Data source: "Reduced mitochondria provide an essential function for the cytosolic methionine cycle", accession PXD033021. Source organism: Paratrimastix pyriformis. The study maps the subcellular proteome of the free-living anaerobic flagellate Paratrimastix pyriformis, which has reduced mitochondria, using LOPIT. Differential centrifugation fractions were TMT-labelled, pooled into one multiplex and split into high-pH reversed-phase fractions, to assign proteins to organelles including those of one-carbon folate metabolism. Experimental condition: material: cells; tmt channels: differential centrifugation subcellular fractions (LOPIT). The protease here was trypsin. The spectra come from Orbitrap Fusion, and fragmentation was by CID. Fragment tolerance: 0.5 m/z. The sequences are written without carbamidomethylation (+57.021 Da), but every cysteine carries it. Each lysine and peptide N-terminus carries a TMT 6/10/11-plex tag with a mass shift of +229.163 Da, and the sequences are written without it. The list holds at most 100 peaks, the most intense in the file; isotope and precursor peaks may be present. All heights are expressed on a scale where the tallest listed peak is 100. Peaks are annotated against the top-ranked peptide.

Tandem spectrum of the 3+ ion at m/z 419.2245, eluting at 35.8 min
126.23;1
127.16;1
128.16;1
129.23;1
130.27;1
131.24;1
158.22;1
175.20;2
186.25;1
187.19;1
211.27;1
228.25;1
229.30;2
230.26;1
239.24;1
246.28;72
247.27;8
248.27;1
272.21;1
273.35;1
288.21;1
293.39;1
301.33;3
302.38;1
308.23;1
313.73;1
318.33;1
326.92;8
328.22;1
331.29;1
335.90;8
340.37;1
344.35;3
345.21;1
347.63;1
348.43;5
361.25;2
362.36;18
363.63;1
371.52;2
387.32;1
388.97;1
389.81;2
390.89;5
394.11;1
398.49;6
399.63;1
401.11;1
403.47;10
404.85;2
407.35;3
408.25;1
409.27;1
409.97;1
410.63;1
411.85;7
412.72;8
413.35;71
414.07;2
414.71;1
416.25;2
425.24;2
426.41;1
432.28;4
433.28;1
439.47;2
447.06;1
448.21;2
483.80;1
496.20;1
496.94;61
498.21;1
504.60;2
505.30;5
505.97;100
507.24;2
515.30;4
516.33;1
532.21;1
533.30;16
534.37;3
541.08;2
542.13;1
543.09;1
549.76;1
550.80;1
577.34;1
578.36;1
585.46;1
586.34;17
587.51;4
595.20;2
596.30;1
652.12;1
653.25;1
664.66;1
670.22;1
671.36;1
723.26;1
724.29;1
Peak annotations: y2 (246.28), y4 (432.28), y5 (533.30), y6++ (335.90), b1 (301.33), b3 (515.30), b4 (586.34), b6++ (412.72), b7++ (448.21), b8++ (505.97), b8-H2O++ (496.94), b5++ or y7-H2O++ (362.36), y4 isotope (433.28), b3 isotope (516.33), y5 isotope (534.37), b4 isotope (587.51)
Peptide matches:
  ADVAHTADAR, firm, 99%
Share of listed intensity explained: 62%
Backbone bonds with an ion: 7 of 9
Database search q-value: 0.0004
Observed mass: 1254.652 Da